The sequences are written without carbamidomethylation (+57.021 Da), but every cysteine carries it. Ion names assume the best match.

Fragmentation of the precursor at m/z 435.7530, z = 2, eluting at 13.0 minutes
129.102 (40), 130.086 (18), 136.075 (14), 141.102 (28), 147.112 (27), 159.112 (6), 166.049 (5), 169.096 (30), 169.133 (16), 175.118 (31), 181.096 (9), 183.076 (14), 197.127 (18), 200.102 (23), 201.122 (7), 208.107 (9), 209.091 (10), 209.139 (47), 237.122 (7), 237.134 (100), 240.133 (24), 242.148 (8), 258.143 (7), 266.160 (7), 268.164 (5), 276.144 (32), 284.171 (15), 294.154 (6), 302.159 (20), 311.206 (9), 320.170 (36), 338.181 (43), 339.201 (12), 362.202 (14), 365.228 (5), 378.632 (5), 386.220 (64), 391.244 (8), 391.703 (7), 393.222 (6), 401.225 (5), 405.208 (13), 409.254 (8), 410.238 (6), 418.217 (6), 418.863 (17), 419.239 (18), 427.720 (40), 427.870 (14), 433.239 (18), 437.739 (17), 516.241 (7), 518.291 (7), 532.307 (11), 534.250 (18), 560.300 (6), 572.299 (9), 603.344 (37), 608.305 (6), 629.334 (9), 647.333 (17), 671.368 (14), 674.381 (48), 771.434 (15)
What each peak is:
ion	m/z
y1	147.112
y3	362.202
y4	433.239
y5	532.307
y6	603.344
y7	674.381
y8	771.434
y8(2+)	386.220
b2	197.127
b3	268.164
b4	339.201
y1-18	129.102
y1-17	130.086
y2-17	258.143
a2	169.133
a4	311.206
int PAA	240.133
int AAV	242.148
int PAAVA	410.238
Putative peptide: VPAAVASQK
Reliability: 0.99
Other candidates: none in contention
Formula: C38H67N11O12; Precursor mass error: -6.4 ppm; Explained intensity: 34%; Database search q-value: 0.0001; Source protein: Obscurin (Obscn, A2AAJ9); Taxon: Mus musculus; Residues the ladder does not order: S7-Q8

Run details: The sample was prepared from Mus musculus. Sample conditions: strain: C57BL/6J; material: quadriceps muscle; extract: multiplexed kinase inhibitor bead enrichment. The peptides result from digestion with trypsin. Fragmentation was carried out by HCD, with Q Exactive HF as the instrument.